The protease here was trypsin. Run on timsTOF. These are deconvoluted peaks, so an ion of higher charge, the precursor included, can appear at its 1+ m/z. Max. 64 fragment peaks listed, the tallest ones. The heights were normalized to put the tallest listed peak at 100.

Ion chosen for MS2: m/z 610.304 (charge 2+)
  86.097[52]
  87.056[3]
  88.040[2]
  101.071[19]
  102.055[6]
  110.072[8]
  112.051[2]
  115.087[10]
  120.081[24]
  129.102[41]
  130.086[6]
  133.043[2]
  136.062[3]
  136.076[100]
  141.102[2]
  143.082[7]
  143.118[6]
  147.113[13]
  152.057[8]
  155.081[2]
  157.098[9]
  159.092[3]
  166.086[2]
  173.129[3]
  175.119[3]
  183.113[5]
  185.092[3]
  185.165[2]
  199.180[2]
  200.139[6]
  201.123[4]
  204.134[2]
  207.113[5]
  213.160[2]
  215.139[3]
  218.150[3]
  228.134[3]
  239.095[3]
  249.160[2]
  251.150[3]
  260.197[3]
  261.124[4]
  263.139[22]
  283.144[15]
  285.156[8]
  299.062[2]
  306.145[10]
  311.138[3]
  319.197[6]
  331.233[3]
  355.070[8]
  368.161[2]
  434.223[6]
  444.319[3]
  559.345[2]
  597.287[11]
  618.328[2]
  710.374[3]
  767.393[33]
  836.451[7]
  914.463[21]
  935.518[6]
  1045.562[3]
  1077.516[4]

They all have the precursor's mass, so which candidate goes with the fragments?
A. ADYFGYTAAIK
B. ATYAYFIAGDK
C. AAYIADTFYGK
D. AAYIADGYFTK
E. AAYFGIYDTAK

Result: E, AAYFGIYDTAK. The counts of b and y ions that match are 3 for A, 1 for B, 6 for C, 5 for D and 11 for E.

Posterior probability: 99%
Explained peaks: 86.10 = L/I immonium; 88.04 = D immonium; 115.09 = a(2); 120.08 = F immonium; 129.10 = y(1)-18; 130.09 = y(1)-17; 136.08 = Y immonium; 143.08 = b(2); 147.11 = y(1); 200.14 = y(2)-18; 201.12 = y(2)-17; 218.15 = y(2); 283.14 = int(YF-28); 306.15 = b(3); 311.14 = int(YF); 319.20 = y(3); 368.16 = int(YFG); 434.22 = y(4); 597.29 = y(5); 710.37 = y(6); 767.39 = y(7); 914.46 = y(8); 1077.52 = y(9)